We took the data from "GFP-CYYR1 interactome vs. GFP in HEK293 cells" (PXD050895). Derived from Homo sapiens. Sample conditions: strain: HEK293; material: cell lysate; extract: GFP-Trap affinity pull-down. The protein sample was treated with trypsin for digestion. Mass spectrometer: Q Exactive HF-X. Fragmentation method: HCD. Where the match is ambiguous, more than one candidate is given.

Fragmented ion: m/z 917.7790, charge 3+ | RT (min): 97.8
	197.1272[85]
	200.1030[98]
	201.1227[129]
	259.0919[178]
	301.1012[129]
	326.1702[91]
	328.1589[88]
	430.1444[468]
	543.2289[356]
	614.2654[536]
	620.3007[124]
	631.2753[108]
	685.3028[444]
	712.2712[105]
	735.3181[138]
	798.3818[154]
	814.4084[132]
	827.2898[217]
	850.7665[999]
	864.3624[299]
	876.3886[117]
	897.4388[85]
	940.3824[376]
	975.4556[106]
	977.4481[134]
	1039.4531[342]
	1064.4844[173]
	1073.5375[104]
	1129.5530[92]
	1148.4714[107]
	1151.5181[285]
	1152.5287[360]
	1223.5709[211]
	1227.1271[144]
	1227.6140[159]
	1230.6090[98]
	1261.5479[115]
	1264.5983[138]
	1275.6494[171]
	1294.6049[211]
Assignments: {"y5": 620.3007, "y6 +D": 735.3181, "y7 +E": 864.3624, "y8 +L": 977.4481, "y9 +S": 1064.4844, "y10 +S": 1151.5181, "y11 +I": 1264.5983, "b2 +IS": 201.1227, "b11": 1148.4714, "b12 +L": 1261.5479, "y10 isotope": 1152.5287}
Call: ISGESMESTPELLLISSLEDTNETR
Estimated probability: 90%
Not ruled out: nothing close
Chemical formula: C114H191N29O47S
Precursor mass error: -0.6 ppm
Matched intensity: 24%
Cleavages seen: 10 of 24
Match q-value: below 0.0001
Protein: C-myc promoter-binding protein (DENND4A, Q7Z401)
Location: 978-1002
Species: Homo sapiens
Observed mass: 2750.315 Da
Residues the ladder does not order: I1-S2, G3-E11, T21-R25